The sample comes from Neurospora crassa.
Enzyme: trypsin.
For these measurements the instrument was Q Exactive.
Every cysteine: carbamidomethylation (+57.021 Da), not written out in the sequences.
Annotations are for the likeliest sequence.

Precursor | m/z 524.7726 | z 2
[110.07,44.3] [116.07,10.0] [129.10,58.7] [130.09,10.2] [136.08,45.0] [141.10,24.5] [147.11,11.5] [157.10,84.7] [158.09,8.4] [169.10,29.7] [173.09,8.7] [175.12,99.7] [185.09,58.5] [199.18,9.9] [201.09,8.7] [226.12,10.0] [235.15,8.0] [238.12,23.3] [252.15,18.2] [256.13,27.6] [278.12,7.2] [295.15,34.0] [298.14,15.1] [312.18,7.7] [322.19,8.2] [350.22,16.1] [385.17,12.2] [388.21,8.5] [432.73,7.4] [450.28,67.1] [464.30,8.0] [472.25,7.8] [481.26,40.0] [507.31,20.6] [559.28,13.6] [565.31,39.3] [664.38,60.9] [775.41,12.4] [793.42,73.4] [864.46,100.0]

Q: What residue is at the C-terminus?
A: Arginine, R.

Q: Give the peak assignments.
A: 175.12 y1 +R; 322.19 y2 +F; 450.28 y3 +K; 565.31 y4 +D; 664.38 y5 +V; 793.42 y6 +E; 864.46 y7 +A; 432.73 y7++; 481.26 y8++ +P; 185.09 b2 +SP; 256.13 b3 +A; 385.17 b4 +E; 158.09 y1-NH3; 775.41 y6-H2O; 388.21 y6-H2O++; 472.25 y8-H2O++; 238.12 b3-H2O; 157.10 a2; 141.10 int. PA-CO; 169.10 int. PA; 173.09 int. AE-CO; 201.09 int. AE; 298.14 int. PAE

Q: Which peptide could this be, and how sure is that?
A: SPAEVDKFR
How sure: 99%

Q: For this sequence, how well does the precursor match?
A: The error is -4.1 ppm, given a calculated m/z of 524.7747.

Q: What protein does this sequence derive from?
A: ATP-dependent RNA helicase dbp2 (drh-1, Q7SBC6), residues 107 to 115.

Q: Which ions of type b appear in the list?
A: b2, b3 and b4.

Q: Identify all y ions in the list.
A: y1, y2, y3, y4, y5, y6, y7 and y8.